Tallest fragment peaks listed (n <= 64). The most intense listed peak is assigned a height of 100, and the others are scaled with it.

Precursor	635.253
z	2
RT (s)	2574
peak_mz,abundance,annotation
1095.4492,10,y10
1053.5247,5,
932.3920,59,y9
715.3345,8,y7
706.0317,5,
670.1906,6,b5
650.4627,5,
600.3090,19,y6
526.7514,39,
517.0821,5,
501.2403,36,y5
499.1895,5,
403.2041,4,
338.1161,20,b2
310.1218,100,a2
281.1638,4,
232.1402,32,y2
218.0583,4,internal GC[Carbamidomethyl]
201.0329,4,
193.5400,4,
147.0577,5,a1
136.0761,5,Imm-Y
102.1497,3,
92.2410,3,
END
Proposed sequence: [Carbamyl]-MYGC[Carbamidomethyl]DVGPDGR
ID confidence: firm, 99%
PTMs: carbamylation on the N-terminus and carbamidomethylation on C4
Elemental formula: C50H76N16O19S2
Matched intensity: 78%
Cleavages seen: 6 of 10
Species: Homo sapiens
Precursor neutral mass: 1268.491 Da
Residues the ladder does not order: G3-C4, G7-D9, G10-R11

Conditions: In terms of species, the sample is from Homo sapiens. Conditions of this sample: strain: OVCAR433; material: exosomes from cell culture; health: epithelial ovarian cancer; method: Q Exactive LC-MS/MS. How were the ions fragmented? By HCD.